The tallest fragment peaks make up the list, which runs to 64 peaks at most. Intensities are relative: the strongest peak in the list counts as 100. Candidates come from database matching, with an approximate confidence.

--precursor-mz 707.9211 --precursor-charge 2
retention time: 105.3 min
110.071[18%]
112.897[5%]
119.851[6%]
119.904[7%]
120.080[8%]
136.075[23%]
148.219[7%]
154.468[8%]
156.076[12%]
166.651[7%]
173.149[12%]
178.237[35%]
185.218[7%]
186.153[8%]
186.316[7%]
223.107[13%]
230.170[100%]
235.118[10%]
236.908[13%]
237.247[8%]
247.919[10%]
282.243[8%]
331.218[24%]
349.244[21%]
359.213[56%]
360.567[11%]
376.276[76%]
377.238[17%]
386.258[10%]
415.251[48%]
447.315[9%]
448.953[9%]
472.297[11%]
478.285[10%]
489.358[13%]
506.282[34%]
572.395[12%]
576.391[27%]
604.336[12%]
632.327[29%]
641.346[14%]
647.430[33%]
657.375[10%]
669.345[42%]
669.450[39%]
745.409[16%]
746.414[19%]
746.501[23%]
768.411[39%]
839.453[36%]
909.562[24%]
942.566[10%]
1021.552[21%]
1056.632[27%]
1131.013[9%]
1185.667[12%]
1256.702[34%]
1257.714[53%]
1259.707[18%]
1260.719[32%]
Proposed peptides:
- (tmt)-EFYVASIK(tmt): 99%
PTMs: a TMT 6/10/11-plex tag on the N-terminus and a TMT 6/10/11-plex tag on K8 | Chemical formula: C62[13C]8H109N11[15N]2O17 | Calculated mass: 1413.8273 Da | Precursor mass error: +0.2 ppm | Matched intensity: 49% | Bonds covered: 7 of 7 | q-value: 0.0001 | From protein: PDZ domain-containing protein (SYNPO2, A0ABI7XM53) | Location: 130-137 | Organism: Felis catus | Observed mass: 1413.828 Da | Residues the ladder does not order: none
Explained peaks:
  230.170 whole tag
  376.276 y1
  359.213 b1
  669.345 b3
  768.411 b4
  839.453 b5
  506.282 b2
  647.430 y4
  1056.632 y7
  576.391 y3
  909.562 y6
  331.218 a1
  136.075 imm(Y)
  746.501 y5
  1021.552 b7-H2O
  641.346 a3
  489.358 y2
  478.285 a2
  120.080 imm(F)

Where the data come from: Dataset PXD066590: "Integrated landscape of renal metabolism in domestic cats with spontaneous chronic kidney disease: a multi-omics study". Sample origin: Felis catus. Recorded for this sample: material: kidney medulla. Digestion of the proteins employed trypsin. Acquisition instrument: Orbitrap Fusion Lumos.